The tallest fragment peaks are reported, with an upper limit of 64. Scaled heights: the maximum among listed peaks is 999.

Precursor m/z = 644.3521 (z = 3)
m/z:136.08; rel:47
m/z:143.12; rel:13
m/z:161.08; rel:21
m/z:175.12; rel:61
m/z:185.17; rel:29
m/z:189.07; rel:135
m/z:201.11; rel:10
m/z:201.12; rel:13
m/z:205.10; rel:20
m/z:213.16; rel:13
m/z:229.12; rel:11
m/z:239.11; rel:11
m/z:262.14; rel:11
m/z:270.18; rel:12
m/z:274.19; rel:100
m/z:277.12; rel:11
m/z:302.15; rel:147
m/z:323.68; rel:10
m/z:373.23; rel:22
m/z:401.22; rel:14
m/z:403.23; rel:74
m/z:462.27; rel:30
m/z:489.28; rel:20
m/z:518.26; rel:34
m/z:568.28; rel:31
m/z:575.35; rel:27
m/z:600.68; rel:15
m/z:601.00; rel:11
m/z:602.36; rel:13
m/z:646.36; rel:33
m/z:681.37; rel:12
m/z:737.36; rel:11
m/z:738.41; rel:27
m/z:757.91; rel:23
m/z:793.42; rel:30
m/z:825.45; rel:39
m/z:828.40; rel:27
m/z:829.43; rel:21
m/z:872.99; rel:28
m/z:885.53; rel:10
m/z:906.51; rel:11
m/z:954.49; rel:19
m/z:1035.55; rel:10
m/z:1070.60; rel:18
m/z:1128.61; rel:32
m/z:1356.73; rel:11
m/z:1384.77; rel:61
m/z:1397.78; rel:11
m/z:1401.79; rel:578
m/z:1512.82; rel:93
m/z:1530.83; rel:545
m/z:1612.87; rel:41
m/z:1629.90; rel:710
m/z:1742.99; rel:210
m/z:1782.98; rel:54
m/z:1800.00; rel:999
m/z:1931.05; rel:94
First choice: MGLVEPLRELFKDEVR
Estimated confidence: near certain
Calculated mass: 1930.0346 Da
Intensity explained: 89%
Cleavages seen: 13 of 15
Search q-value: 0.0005
Precursor neutral mass: 1930.034 Da
Peaks accounted for: a2 at 161.08, y1 at 175.12, int LV-CO at 185.17, b2 at 189.07, int VE-CO at 201.12, int LV at 213.16, int VE at 229.12, int GLV at 270.18, y2 at 274.19, b3 at 302.15, y5 2+ at 323.68, a4 at 373.23, b4 at 401.22, y3 at 403.23, y4 at 518.26, y15 3+ at 600.68, y15 3+ isotope at 601.00, y5 at 646.36, y6 at 793.42, y7 at 906.51, y8 at 1035.55, y11-NH3 at 1384.77, y11 at 1401.79, y12-H2O at 1512.82, y12 at 1530.83, y13-NH3 at 1612.87, y13 at 1629.90, y14 at 1742.99, y15-NH3 at 1782.98, y15 at 1800.00, prec at 1931.05

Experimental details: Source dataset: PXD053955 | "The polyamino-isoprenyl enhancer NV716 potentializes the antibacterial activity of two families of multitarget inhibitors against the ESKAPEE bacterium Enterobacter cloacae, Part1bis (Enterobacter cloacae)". The analysed material came from Enterobacter cloacae. Conditions of this sample: strain: ATCC 23355; material: cell lysate; extract: streptavidin enrichment of click-labelled proteins. Digest: trypsin. MS used: Q Exactive Plus. Where isotope peaks gave a fragment's charge, it was converted to its singly charged m/z.